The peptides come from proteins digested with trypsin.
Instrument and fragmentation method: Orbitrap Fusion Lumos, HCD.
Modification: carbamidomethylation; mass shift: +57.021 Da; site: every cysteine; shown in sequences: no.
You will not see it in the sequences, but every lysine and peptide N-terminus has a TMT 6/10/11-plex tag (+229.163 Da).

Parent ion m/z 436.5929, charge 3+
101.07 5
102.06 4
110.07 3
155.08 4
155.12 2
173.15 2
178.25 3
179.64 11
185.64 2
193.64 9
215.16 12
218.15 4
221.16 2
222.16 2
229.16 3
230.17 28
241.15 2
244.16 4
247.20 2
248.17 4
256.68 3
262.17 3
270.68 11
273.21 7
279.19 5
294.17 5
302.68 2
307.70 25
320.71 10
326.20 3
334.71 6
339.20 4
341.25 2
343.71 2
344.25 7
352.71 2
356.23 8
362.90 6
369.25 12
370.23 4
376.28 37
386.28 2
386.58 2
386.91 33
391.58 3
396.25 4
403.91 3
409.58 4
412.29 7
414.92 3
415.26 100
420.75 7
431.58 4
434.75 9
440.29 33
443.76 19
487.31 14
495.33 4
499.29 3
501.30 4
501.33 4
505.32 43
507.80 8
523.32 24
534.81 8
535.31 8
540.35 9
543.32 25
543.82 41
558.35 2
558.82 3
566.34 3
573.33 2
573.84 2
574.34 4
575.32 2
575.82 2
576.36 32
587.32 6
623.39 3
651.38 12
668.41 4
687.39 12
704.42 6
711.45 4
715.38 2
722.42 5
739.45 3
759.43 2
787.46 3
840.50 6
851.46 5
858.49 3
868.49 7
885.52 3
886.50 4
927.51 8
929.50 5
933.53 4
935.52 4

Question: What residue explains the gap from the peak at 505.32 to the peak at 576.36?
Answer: The gap equals 71.04 and corresponds to alanine (A), which has a residue mass of 71.04.

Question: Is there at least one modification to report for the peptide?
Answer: Yes, it carries oxidation on M3.

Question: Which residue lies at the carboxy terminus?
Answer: It is lysine (K).

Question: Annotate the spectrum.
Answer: 415.26 -> parent-CH4SO^3+ | 505.32 -> y(2) | 376.28 -> y(1) | 440.29 -> b(2)-NH3 | 576.36 -> y(3) | 230.17 -> whole tag | 487.31 -> y(2)-H2O | 687.39 -> y(4)-NH3 | 540.35 -> b(3)-CH4SO | 193.64 -> b(1)^2+ | 868.49 -> b(6)-CH4SO | 704.42 -> y(4) | 587.32 -> b(3)-NH3 | 101.07 -> Imm-Q | 294.17 -> b(3)-NH3^2+ | 851.46 -> y(5) | 668.41 -> b(4)-CH4SO | 244.16 -> y(2)-H2O^2+ | 102.06 -> Imm-E | 787.46 -> y(5)-CH4SO | 739.45 -> b(5)-CH4SO | 229.16 -> b(2)^2+ | 858.49 -> y(6)-CH4SO | 386.28 -> b(1) | 302.68 -> b(3)^2+ | 343.71 -> y(4)-H2O^2+ | 352.71 -> y(4)^2+ | 558.35 -> y(3)-H2O | 715.38 -> b(4)-NH3

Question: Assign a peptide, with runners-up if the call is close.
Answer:
1) RAM[Oxidation]QAEK [very strong, 99%]

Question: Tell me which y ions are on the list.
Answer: y1, y2, y3, y4 and y5.

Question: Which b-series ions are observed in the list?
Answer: b1, b2 and b3.